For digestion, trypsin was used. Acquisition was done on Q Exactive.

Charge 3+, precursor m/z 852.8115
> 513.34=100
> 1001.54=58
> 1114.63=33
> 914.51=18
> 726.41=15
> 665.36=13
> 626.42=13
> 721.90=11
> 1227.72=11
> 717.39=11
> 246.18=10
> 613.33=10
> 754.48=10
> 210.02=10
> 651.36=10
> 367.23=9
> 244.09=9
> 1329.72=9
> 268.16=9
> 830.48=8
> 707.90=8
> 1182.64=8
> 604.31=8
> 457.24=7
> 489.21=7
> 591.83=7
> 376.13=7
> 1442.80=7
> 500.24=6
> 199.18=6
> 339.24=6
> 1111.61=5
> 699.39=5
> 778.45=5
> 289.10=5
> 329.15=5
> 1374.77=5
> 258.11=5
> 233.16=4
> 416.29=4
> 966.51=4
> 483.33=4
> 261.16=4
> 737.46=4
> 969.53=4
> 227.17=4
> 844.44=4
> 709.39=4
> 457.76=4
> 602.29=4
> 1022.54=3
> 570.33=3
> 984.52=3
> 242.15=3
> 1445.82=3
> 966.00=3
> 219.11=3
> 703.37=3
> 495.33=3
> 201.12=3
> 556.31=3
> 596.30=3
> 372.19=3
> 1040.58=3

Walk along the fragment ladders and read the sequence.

The precursor appears at m/z 852.8115 with charge 3+; its neutral mass is 2555.413 Da.

y series, C-terminal end first, starting from the mass of water plus a proton (19.018):
y2 246.18: +227.16 = maybe K + V; order not shown
y4 416.29: +170.11 = maybe A + V, or G + L/I; order not shown
y5 513.34: +97.05 = P
y6 626.42: +113.08 = L/I
y7 754.48: +128.06 = Q
y8 914.51: +160.03 = C(+57.02)
y9 1001.54: +87.03 = S
y10 1114.63: +113.09 = L/I
y11 1227.72: +113.09 = L/I
y12 1374.77: +147.05 = F
y13 1445.82: +71.05 = A
Difference between MH+ and the last y ion: 1110.60 = a stretch that the mass alone does not identify

Starting from a proton (1.007), the b series reads from the N-terminus:
b2 244.09: +243.08 = maybe D + Q, or E + N, or G + W; order not shown
b3 372.19: +128.10 = K
b4 500.24: +128.05 = Q
b5 613.33: +113.09 = L/I
b6 726.41: +113.08 = L/I
b8 969.53: +243.12 = maybe D + K, or G + W, or R + S; order not shown
b9 1040.58: +71.05 = A
b10 1111.61: +71.03 = A
b11 1182.64: +71.03 = A
b12 1329.72: +147.08 = F
b13 1442.80: +113.08 = L/I

So far the sequence reads [gap 243.08]KQLL[gap 243.12]AAAFLLSC(+57.02)QLP[gap 170.11][gap 227.16], with masses in place of the unread parts. I and L are not distinguished.

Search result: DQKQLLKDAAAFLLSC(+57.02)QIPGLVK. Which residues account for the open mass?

Gap 243.08 -> DQ (243.086)
Gap 243.12 -> KD (243.122)
Gap 170.11 -> GL (170.106)
Gap 227.16 -> VK (227.163)
The peptide's calculated mass is 2555.415 Da.

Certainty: confident
Ions assigned: 199.18 int LL-CO, 201.12 int LS, 219.11 int AF, 227.17 int LL, 233.16 int FL-CO, 242.15 int QL, 244.09 b2, 246.18 y2, 258.11 int DAA, 261.16 int FL, 268.16 int IPG, 289.10 int C(+57.02)Q, 329.15 int DAAA, 367.23 int PGLV, 372.19 b3, 376.13 int SC(+57.02)Q, 416.29 y4, 457.76 y8 2+, 483.33 int KQLL, 489.21 int LSC(+57.02)Q, 500.24 b4, 513.34 y5, 556.31 b10 2+, 591.83 b11 2+, 596.30 b5-NH3, 613.33 b5, 626.42 y6, 665.36 b12 2+, 709.39 b6-NH3, 721.90 b13 2+, 726.41 b6, 737.46 y7-NH3, 754.48 y7, 778.45 b14 2+, 914.51 y8, 966.00 b17 2+, 966.51 b17 2+ 13C, 969.53 b8, 984.52 y9-NH3, 1001.54 y9, 1022.54 b18 2+, 1040.58 b9, 1111.61 b10, 1114.63 y10, 1182.64 b11, 1227.72 y11, 1329.72 b12, 1374.77 y12, 1442.80 b13, 1445.82 y13